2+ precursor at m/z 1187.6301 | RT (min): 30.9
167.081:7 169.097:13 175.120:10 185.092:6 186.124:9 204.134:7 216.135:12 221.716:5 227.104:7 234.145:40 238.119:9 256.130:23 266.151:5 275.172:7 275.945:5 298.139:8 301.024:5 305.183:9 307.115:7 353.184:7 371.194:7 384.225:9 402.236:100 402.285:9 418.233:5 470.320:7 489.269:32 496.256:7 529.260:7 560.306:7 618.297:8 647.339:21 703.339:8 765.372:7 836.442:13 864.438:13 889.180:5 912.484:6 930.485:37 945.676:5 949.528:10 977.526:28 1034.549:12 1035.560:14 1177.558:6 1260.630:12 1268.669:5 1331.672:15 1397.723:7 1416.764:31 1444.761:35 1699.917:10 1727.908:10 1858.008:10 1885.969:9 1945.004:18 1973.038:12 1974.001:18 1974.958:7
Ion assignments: 234.145 y2 | 305.183 y3 | 402.236 y4 | 489.269 y5 | 560.306 y6 | 647.339 y7 | 930.485 y10 | 1397.723 y15 | 618.297 b5 | 765.372 b6 | 864.438 b7 | 977.526 b8 | 1034.549 b9 | 1260.630 b11 | 1331.672 b12 | 1444.761 b13 | 1727.908 b16 | 1885.969 b18 | 1973.038 b19 | 216.135 y2-H2O | 384.225 y4-H2O | 912.484 y10-H2O | 836.442 a7 | 949.528 a8 | 1416.764 a13 | 1699.917 a16 | 167.081 int. PS-H2O | 169.097 int. PA | 185.092 int. PS | 227.104 int. PE | 238.119 int. ASP-H2O | 256.130 int. ASP | 298.139 int. PEA | 371.194 int. PSVS | 529.260 int. PSVSAS | 1035.560 b9 M+1
Putative peptide: ARFNEFVLGPEALPSVSASPASK, 99%
Mods: none
Molecular formula: C107H168N28O33
Precursor error: +5.4 ppm
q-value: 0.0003
Order not fixed by the main ion series: A1-E5, P10-E11, P14-V16, S22-K23

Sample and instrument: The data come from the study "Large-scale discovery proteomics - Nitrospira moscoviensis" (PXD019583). Organism: Nitrospira moscoviensis. Sample details: strain: M-1; genome: NZ_CP011801.1; material: cells; medium: NOB mineral salts medium with nitrite; setting: membrane bioreactor, steady state; extract: membrane protein fraction (DDM solubilised). Proteins were cut into peptides with trypsin. Mass spectrometer: Q Exactive.